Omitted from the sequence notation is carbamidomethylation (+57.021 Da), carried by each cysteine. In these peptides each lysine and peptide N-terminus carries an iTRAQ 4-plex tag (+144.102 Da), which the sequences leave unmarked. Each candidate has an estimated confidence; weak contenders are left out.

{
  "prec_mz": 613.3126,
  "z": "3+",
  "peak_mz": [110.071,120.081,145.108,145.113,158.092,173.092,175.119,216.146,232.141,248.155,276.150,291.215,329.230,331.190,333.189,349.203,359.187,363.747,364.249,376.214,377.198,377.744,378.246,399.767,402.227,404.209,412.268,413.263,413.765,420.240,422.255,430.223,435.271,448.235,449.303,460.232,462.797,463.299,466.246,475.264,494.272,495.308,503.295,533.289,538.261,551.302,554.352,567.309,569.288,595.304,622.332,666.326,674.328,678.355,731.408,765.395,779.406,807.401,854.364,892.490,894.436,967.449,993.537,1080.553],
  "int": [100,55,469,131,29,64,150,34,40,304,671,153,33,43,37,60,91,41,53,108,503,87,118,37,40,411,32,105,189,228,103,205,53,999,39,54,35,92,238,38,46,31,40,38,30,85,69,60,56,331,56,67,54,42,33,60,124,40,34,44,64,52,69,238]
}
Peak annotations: 175.12 (y1 +R) | 435.27 (y3 +FI) | 678.36 (y5 +QD) | 807.40 (y6 +E) | 216.15 (b1 +A) | 329.23 (b2 +I) | 158.09 (y1-NH3) | 412.27 (b3-H2O) | 120.08 (imm. F) | 145.11 (cleaved tag)
Peptide: AITTEQNEEQDFIR
Certainty: 90%
Alternative assignments: none close
Modifications: only the fixed ones; Precursor error: +10.0 ppm; Backbone bonds with an ion: 6 of 13; Protein's organism: Mus musculus; Measured neutral mass: 1836.916 Da; Stretches of unproven order: T3-E8, Q10-D11, F12-I13

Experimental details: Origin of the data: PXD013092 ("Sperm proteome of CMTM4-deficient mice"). Source species: Mus musculus. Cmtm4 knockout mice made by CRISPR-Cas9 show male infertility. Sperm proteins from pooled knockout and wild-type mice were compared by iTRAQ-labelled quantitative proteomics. Experimental condition: material: sperm; itraq mix: Cmtm4 knockout and wild type. The proteins had been digested by trypsin. Data acquired on Q Exactive.